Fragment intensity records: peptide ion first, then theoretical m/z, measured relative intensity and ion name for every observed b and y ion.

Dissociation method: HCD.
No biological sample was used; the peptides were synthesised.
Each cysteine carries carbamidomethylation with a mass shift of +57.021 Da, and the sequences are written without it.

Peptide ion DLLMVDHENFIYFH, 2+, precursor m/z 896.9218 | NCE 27
156.077	100	y1
229.118	18	b2
303.145	43	y2
342.202	34	b3
466.208	38	y3
473.243	17	b4
572.311	6	b5
579.293	8	y4
660.804	10	y10(2+)
664.321	6	b11(2+)
726.324	24	y11(2+)
782.866	23	y12(2+)
839.408	11	y13(2+)
840.404	14	y6
953.440	11	b8
969.446	8	y7
1067.483	9	b9
1106.505	14	y8
1214.551	18	b10
1221.532	18	y9
1320.601	11	y10
1327.635	21	b11
1451.641	6	y11
1490.698	11	b12

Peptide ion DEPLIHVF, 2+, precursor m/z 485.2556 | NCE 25
166.086	3	y1
245.077	25	b2
265.155	2	y2
342.130	1	b3
363.221	100	y6(2+)
402.214	8	y3
455.214	1	b4
515.298	7	y4
568.298	1	b5
628.382	6	y5
705.357	1	b6
725.434	51	y6
804.425	1	b7

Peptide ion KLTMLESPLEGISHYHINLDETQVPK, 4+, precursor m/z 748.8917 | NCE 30
147.113	10	y1
242.186	11	b2
244.166	100	y2
343.234	18	y3
358.704	2	b6(2+)
402.220	3	b7(2+)
450.747	10	b8(2+)
474.274	8	b4
507.289	2	b9(2+)
560.950	2	y14(3+)
571.810	3	b10(2+)
572.340	8	y5
587.359	16	b5
612.982	3	b16(3+)
617.651	5	y16(3+)
647.344	2	y11(2+)
688.691	9	b18(3+)
701.383	14	y6
716.401	23	b6
728.875	7	y12(2+)
730.711	18	y19(3+)
759.722	6	y20(3+)
764.728	2	b20(3+)
797.405	8	y13(2+)
803.433	62	b7
816.410	23	y7
840.921	28	y14(2+)
841.425	35	b22(3+)
850.440	6	b15(2+)
897.463	9	y15(2+)
900.486	6	b8
918.969	13	b16(2+)
925.973	42	y16(2+)
929.494	14	y8
955.488	2	y25(3+)
990.495	31	y17(2+)
1013.570	21	b9
1043.537	20	y9
1047.037	9	y18(2+)
1095.563	12	y19(2+)
1139.079	8	y20(2+)
1156.621	5	y10
1199.634	10	b11
1261.633	3	b22(2+)
1293.680	6	y11

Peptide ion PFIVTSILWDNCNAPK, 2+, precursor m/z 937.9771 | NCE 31
147.113	3	y1
244.166	20	y2
245.128	100	b2
315.203	5	y3
358.213	81	b3
457.281	27	b4
558.329	12	b5
589.276	7	y5
645.361	9	b6
703.319	21	y6
758.445	4	b7
818.346	24	y7
871.529	4	b8
1004.425	50	y8
1117.510	47	y9
1230.594	17	y10
1317.626	26	y11
1418.673	41	y12
1517.742	23	y13
1630.826	8	y14

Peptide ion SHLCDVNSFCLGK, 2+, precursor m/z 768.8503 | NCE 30
147.113	12	y1
204.134	20	y2
225.098	100	b2
317.218	11	y3
338.182	38	b3
477.249	14	y4
613.240	4	b5
624.317	3	y5
711.349	4	y6
725.334	12	y12(2+)
825.392	9	y7
1039.488	10	y9
1060.452	4	b9
1199.518	28	y10
1312.602	29	y11

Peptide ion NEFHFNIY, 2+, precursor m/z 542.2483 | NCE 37
182.081	100	y1
244.093	16	b2
295.165	6	y2
391.161	11	b3
528.220	48	b4
675.289	50	b5
693.336	2	y5
789.331	62	b6
902.416	5	b7

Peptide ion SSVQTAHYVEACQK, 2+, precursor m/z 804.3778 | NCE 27
147.113	14	y1
274.140	13	b3
275.171	26	y2
402.198	14	b4
435.202	29	y3
503.246	11	b5
506.239	46	y4
517.740	16	y8(2+)
574.283	12	b6
587.280	11	b11(2+)
603.782	21	y10(2+)
635.282	39	y5
667.812	44	y11(2+)
711.342	33	b7
717.346	46	y12(2+)
734.350	48	y6
760.862	20	y13(2+)
874.405	25	b8
897.413	68	y7
973.474	41	b9
1034.472	100	y8
1102.516	45	b10
1105.510	69	y9
1173.553	33	b11
1206.557	57	y10
1333.584	38	b12
1334.616	27	y11

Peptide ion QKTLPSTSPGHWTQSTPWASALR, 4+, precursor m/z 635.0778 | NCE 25
175.119	3	y1
288.203	2	y2
359.240	4	y3
400.724	100	y7(2+)
422.232	3	b8(2+)
446.272	21	y4
451.248	5	y8(2+)
517.309	31	y5
533.267	3	y14(3+)
546.274	2	b15(3+)
565.618	3	y15(3+)
657.322	2	y18(3+)
674.334	2	b18(3+)
698.013	2	b19(3+)
702.357	4	y12(2+)
703.389	18	y6
711.362	8	b13(2+)
775.392	12	b14(2+)
799.397	3	y14(2+)
800.441	58	y7
818.908	10	b15(2+)
843.457	8	b8
847.924	10	y15(2+)
869.431	24	b16(2+)